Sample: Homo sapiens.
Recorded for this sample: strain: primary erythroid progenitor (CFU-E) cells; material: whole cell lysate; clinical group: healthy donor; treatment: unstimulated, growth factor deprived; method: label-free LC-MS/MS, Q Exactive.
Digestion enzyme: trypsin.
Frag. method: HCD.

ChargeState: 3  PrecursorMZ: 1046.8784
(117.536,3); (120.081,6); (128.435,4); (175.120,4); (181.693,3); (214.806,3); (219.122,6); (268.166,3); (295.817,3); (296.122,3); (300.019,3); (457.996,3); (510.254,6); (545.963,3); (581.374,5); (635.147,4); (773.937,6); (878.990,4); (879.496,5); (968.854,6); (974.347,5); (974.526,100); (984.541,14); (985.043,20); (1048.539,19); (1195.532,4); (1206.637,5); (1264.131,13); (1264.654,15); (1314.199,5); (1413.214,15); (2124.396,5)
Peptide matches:
* ESPPTVDSTQQPN(+0.98)PLPLRLPEMEPLVPR | 40%
* ESPPTVDSTQQ(+0.98)PNPLPLRLPEMEPLVPR | 10%
* ESPPTVDSTQ(+0.98)QPNPLPLRLPEMEPLVPR | 10%
* anything else | 40%
Positional isomers that this scan does not fully resolve.
Fragment matches for the leading candidate: y1 = 175.120, y5 = 581.374, y13^2 = 773.937, y17^2 = 985.043, y22^2 = 1264.654, y23^2 = 1314.199, b3-H2O = 296.122